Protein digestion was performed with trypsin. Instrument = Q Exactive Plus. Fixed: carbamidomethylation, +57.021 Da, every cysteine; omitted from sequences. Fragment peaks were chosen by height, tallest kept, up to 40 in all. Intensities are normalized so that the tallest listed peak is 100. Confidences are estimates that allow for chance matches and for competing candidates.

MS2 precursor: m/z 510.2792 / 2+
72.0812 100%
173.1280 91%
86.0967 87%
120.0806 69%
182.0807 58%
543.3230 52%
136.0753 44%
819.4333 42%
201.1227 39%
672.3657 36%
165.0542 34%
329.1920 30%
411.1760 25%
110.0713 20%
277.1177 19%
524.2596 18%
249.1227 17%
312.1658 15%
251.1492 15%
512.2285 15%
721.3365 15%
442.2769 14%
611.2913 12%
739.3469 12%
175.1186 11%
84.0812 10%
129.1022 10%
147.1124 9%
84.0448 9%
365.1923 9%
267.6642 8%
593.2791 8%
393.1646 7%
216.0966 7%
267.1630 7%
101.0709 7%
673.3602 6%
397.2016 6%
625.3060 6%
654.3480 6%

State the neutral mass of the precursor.
1018.544 Da, i.e. (m/z − 1.00728) × 2.

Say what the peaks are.
y1+	175.1186
y3+	329.1920
y4+	442.2769
y5+	543.3230
y6+	672.3657
y7+	819.4333
b2+	201.1227
y3-NH3+	312.1658
b6-H2O+	673.3602
a2+	173.1280
internal FE-CO	249.1227
internal FE	277.1177
imm E-H2O	84.0448
imm L/I	86.0967
imm F	120.0806

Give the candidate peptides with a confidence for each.
SLFETLPGR
Confidence: 0.99
Alternative assignments: -